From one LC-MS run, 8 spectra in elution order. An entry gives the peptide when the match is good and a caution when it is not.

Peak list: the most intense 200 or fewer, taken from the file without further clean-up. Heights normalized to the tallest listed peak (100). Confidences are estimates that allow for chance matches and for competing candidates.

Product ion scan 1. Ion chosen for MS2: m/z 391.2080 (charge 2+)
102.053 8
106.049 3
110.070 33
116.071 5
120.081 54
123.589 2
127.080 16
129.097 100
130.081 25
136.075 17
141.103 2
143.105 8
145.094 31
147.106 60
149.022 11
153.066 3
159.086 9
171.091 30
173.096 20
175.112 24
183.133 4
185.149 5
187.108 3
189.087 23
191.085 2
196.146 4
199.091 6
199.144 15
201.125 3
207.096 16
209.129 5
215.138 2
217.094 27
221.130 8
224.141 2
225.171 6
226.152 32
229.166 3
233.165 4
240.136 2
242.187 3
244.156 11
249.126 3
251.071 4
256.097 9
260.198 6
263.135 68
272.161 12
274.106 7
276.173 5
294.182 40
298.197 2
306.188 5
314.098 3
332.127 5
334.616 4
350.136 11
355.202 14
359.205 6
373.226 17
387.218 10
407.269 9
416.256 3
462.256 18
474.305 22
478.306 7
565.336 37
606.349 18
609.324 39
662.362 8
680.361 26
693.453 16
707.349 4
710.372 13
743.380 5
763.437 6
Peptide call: TDSALFK - 0.80
Precursor neutral mass: 780.401 Da
Assignments: 294.18 y2 | 407.27 y3 | 478.31 y4 | 565.34 y5 | 680.36 y6 | 276.17 y2-H2O | 662.36 y6-H2O | 189.09 a2 | 120.08 immonium F

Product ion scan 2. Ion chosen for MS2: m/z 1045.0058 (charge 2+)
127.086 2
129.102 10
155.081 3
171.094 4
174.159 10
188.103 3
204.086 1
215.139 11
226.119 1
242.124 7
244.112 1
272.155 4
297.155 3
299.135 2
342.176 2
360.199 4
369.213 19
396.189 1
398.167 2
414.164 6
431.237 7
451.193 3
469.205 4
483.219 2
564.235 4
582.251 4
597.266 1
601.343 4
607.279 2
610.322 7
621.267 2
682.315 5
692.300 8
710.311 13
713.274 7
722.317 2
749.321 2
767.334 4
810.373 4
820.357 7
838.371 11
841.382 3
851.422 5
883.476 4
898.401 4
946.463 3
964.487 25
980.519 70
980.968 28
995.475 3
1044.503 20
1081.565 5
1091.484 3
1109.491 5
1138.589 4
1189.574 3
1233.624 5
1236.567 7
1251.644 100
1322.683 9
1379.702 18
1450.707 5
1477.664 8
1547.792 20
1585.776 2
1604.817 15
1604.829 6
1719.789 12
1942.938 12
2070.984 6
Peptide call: GAP[Oxidation]GADGPAGAP[Oxidation]GTPGPQGIAGQR - 0.55
Precursor neutral mass: 2087.997 Da
Assignments: 360.20 y3 | 431.24 y4 | 601.34 y6 | 883.48 y9 | 980.52 y10 | 1081.57 y11 | 1138.59 y12 | 1251.64 y13 | 1322.68 y14 | 1379.70 y15 | 1547.79 y17 | 1604.82 y18 | 980.97 y22++ | 299.14 b4 | 710.31 b9 | 767.33 b10 | 838.37 b11 | 1109.49 b14 | 1233.62 y13-H2O | 851.42 y19-H2O++ | 1942.94 y22-H2O | 621.27 b8-H2O | 692.30 b9-H2O | 749.32 b10-H2O | 820.36 b11-H2O | 1091.48 b14-H2O | 682.32 a9 | 810.37 a11 | 127.09 internal-GP-CO | 155.08 internal-GP | 226.12 internal-PQ | 297.16 internal-PAGA | 414.16 internal-P[Oxidation]GADG

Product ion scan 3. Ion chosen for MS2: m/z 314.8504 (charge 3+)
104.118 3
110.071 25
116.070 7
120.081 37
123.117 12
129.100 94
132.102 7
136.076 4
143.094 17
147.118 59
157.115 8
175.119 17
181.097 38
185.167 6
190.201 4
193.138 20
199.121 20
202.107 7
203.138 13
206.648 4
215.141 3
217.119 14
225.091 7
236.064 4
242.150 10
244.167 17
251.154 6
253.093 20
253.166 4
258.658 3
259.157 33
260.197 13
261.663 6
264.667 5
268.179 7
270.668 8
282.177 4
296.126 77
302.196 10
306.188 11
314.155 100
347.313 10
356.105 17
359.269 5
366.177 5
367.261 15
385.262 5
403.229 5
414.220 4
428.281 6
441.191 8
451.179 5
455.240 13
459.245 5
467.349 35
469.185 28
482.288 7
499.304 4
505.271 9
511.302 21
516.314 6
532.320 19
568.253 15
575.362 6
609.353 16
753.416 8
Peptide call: IDHCIVIK isolated at M+2 - 0.65
Precursor neutral mass: 941.529 Da (M+2 peak)
Assignments: 260.20 y2 | 359.27 y3 | 575.36 y5 | 414.22 y7++ | 366.18 b3 | 469.19 b4 | 451.18 b4-H2O | 441.19 a4 | 110.07 immonium H

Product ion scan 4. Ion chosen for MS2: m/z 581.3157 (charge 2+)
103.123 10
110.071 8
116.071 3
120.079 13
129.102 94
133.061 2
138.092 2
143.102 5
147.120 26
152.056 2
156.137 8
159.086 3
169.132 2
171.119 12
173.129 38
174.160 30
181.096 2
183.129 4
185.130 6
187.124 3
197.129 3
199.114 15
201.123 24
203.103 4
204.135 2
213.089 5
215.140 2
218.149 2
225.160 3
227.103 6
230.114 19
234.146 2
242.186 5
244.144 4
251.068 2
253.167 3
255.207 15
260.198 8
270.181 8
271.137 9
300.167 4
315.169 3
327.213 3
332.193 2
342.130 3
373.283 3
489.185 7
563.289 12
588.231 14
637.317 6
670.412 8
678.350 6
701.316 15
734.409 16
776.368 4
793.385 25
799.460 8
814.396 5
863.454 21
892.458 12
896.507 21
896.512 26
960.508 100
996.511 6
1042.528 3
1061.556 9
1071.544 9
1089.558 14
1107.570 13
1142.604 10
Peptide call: VTPEDM[Oxidation]VLLK isolated at M+1 - 0.99
PTMs: oxidation on M6
Explained intensity: 51%
Precursor neutral mass: 1160.617 Da (M+1 peak)
Assignments: 260.20 y2 | 373.28 y3 | 734.41 y6 | 863.45 y7 | 960.51 y8 | 1061.56 y9 | 201.12 b2 | 129.10 y1-H2O | 242.19 y2-H2O | 670.41 y6-CH4SO | 799.46 y7-CH4SO | 896.51 y8-CH4SO | 996.51 b9-H2O | 173.13 a2 | 270.18 a3 | 342.13 internal-PED | 588.23 internal-PEDM[Oxidation]V | 701.32 internal-PEDM[Oxidation]VL

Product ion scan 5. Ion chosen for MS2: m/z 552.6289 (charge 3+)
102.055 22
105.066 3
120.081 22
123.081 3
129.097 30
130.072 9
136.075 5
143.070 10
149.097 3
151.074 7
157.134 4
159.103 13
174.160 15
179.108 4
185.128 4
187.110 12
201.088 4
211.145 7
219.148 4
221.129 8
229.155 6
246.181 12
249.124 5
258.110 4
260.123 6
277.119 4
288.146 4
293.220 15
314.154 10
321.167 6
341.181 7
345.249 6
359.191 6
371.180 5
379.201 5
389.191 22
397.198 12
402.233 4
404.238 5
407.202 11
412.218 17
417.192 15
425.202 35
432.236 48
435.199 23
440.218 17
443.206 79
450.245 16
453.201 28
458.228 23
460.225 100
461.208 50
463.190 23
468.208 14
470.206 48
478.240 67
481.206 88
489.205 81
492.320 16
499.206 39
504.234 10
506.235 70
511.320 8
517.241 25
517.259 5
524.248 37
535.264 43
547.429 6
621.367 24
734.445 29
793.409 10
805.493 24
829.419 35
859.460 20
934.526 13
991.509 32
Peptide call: VSATFSQEALEFVVK isolated at M+1 - 0.90
PTMs: none
Explained intensity: 13%
Precursor neutral mass: 1654.865 Da (M+1 peak)
Assignments: 246.18 y2 | 345.25 y3 | 492.32 y4 | 621.37 y5 | 734.45 y6 | 805.49 y7 | 934.53 y8 | 187.11 b2 | 359.19 b4 | 229.16 y2-NH3 | 341.18 b4-H2O | 102.06 immonium E | 120.08 immonium F

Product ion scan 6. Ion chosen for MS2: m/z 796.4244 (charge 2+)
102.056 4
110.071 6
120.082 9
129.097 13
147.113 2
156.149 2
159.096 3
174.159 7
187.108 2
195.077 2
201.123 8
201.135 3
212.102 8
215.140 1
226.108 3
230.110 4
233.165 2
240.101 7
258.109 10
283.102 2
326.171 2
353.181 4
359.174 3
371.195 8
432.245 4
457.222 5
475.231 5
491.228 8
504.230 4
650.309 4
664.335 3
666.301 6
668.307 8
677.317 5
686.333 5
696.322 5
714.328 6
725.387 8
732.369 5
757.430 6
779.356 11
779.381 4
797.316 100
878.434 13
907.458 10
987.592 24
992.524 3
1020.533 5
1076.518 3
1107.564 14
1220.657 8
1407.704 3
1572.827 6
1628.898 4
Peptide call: QEIISIIQEFNEK isolated at M+1 - 0.99
PTMs: none
Explained intensity: 22%
Precursor neutral mass: 1590.834 Da (M+1 peak)
Assignments: 147.11 y1 | 666.30 y5 | 907.46 y7 | 1020.53 y8 | 1107.56 y9 | 1220.66 y10 | 258.11 b2 | 371.20 b3 | 240.10 b2-H2O | 353.18 b3-H2O | 230.11 a2 | 102.06 immonium E | 120.08 immonium F

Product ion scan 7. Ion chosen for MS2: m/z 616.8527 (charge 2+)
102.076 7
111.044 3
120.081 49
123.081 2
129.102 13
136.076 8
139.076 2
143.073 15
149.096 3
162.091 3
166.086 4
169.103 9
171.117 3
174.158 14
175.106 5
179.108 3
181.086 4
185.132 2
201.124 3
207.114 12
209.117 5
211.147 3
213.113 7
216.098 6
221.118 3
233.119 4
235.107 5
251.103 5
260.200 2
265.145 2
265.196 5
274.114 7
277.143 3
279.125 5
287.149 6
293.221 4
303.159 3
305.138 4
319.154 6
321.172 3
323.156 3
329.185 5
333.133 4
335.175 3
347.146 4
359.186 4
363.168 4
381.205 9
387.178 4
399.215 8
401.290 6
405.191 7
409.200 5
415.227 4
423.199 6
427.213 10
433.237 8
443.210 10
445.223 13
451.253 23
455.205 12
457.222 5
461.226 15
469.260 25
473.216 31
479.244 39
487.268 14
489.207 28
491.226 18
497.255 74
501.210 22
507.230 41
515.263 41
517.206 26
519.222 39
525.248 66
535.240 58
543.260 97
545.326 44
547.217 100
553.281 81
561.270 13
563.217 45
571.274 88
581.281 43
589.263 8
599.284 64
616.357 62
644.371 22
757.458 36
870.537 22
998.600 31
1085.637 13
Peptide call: FSGALIQDLLR - 0.80
Precursor neutral mass: 1231.691 Da
Assignments: 401.29 y3 | 644.37 y5 | 757.46 y6 | 870.54 y7 | 998.60 y9 | 1085.64 y10 | 235.11 b2 | 363.17 b4 | 274.11 b3-H2O | 207.11 a2 | 335.18 a4 | 120.08 immonium F

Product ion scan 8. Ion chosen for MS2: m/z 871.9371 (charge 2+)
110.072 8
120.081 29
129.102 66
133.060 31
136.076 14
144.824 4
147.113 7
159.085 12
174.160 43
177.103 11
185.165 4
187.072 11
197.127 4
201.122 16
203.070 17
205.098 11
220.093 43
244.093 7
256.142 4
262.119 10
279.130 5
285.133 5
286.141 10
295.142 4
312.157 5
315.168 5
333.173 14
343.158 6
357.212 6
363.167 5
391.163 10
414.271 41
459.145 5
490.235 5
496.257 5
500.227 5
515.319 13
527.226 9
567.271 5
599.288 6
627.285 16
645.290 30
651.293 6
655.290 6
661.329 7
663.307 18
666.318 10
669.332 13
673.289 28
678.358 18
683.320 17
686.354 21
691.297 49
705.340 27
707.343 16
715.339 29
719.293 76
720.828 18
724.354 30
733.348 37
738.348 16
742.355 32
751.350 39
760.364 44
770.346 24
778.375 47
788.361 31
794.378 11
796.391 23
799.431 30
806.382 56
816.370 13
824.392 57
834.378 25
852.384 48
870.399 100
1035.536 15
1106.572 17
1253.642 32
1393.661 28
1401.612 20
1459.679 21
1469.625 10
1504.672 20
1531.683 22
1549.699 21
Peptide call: GFGEVFAN[Deamidated]IEYTPIGK - 0.85
PTMs: deamidation on N8
Error: +1.9 ppm
Explained intensity: 16%
Precursor neutral mass: 1741.860 Da
Assignments: 147.11 y1 | 414.27 y4 | 515.32 y5 | 1035.54 y9 | 1106.57 y10 | 1253.64 y11 | 205.10 b2 | 262.12 b3 | 391.16 b4 | 490.24 b5 | 129.10 y1-H2O | 177.10 a2 | 363.17 a4 | 120.08 immonium F | 136.08 immonium Y

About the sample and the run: Proteins were digested with trypsin.